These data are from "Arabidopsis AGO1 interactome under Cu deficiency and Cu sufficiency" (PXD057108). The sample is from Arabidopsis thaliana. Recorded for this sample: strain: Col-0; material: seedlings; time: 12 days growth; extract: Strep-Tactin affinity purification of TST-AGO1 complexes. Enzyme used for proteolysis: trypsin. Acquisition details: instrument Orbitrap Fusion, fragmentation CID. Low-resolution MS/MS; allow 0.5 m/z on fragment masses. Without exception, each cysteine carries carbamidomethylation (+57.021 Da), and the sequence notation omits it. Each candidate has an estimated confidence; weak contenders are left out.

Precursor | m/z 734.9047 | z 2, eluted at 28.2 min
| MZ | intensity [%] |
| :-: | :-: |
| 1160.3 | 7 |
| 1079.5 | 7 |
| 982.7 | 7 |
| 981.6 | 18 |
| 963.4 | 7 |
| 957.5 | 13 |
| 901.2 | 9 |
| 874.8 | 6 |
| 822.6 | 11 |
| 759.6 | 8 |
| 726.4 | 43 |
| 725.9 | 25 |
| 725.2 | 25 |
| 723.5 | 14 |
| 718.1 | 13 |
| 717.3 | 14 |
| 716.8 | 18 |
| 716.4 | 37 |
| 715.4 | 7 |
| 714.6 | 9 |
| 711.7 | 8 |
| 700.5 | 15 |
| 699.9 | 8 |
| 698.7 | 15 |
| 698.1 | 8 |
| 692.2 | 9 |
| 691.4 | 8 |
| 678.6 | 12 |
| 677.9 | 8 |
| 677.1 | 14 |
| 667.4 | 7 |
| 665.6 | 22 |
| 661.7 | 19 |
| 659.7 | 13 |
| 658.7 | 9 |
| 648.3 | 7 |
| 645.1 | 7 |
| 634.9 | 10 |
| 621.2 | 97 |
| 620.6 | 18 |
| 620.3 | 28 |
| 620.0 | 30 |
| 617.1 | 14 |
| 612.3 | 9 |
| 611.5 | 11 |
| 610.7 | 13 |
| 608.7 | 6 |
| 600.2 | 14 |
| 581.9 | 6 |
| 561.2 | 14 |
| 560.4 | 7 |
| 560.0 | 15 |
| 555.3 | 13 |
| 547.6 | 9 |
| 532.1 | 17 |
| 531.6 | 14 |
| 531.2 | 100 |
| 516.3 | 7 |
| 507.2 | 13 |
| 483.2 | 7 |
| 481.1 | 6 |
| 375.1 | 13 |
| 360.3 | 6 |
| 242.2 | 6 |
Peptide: TEEKGITVVHEVK
Confidence: secure
Theoretical neutral mass: 1467.7933 Da
Precursor error: +1.0 ppm
Matched intensity: 15%
Stretches of unproven order: T1-E2, G5-T7, E11-K13
Fragment assignments: 360.3: b3 | 375.1: y3 | 555.3: y10 2+ | 620.0: y11 2+ | 726.4: p-H2O 2+ | 759.6: b7 | 957.5: b9 | 981.6: y9 | 982.7: y9 isotope